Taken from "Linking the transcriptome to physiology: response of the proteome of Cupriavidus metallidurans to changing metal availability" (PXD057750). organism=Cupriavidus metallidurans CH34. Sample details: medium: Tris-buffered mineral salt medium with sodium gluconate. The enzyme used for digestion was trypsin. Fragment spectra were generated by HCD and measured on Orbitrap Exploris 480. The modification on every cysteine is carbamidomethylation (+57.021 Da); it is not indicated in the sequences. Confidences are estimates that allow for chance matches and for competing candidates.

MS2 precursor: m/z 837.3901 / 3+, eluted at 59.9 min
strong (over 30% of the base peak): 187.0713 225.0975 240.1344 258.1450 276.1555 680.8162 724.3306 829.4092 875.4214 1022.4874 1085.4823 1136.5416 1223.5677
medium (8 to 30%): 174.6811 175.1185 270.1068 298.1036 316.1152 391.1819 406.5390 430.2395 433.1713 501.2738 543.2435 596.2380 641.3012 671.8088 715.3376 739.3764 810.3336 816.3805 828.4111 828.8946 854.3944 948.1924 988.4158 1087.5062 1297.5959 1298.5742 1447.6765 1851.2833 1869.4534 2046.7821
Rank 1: [Gln->pyro-Glu]-QIGEEKADGTGVEKPGDYYVDEK
Chance of being right: 0.90
Mods: cyclisation to pyroglutamate on the N-terminus | Monoisotopic mass: 2509.1496 Da | Mass error: -0.5 ppm | Intensity explained: 38% | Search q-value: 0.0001 | Protein: Protein translocase subunit SecA (secA, Q1LIN6)
Identified fragments: 1085.4823 [y9], 258.1450 [y2-H2O], 276.1555 [y2], 854.3944 [b8], 816.3805 [y6], 543.2435 [y9(2+)], 596.2380 [int(PGDYY)], 988.4158 [y8], 739.3764 [b7], 1297.5959 [b13], 270.1068 [int(PGD)], 828.8946 [y15(2+)], 433.1713 [int(PGDY)], 316.1152 [int(GEE)], 391.1819 [y3], 671.8088 [y11(2+)], 298.1036 [int(GEE-H2O)]